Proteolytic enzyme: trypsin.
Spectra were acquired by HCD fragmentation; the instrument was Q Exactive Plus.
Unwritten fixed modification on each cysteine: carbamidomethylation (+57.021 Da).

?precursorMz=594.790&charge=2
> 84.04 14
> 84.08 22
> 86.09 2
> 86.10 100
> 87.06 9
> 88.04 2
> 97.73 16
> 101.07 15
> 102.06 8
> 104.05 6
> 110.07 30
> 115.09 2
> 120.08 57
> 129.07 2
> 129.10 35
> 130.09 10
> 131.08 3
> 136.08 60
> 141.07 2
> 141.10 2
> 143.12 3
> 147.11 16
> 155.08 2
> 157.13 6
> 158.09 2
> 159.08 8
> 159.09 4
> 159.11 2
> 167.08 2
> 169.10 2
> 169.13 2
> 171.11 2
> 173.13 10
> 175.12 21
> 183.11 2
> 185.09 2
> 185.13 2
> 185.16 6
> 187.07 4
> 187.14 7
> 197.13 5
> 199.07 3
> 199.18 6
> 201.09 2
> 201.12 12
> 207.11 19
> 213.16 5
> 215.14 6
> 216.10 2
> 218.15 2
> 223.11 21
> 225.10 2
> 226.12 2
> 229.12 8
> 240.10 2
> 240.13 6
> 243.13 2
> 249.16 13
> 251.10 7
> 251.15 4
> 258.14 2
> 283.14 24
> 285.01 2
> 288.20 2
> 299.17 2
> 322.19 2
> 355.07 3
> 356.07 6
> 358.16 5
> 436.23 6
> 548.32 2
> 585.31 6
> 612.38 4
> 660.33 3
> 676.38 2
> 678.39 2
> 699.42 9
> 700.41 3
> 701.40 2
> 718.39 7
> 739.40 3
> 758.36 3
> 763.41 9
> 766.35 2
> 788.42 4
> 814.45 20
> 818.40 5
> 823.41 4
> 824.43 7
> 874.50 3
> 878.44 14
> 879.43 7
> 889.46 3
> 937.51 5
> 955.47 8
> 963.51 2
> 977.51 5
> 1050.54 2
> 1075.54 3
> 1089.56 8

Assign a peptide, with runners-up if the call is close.
FYDSGAIM[+15.9949]LR
Confidence in the match: 0.99

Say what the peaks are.
y1 +R (175.12) | y2 +L (288.20) | y4 +IM[+15.9949] (548.32) | y6 +GA (676.38) | y7 +S (763.41) | y8 +D (878.44) | y1-NH3 (158.09) | y6-CH4SO (612.38) | y8-CH4SO (814.45) | y9-CH4SO (977.51) | a2 (283.14) | internal SGA (216.10) | imm L/I (86.10) | imm D (88.04) | imm M (104.05) | imm F (120.08) | imm Y (136.08)

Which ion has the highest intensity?
m/z 86.10 is identified as imm L/I, representing the immonium ion of leucine or isoleucine.

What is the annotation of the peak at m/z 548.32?
The peak at m/z 548.32 comes from y4, that is, the last 4 residues (IMLR), charge 1+.

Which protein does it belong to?
RUN domain-containing protein 3A (Rundc3a, O08576), residues 155 to 164.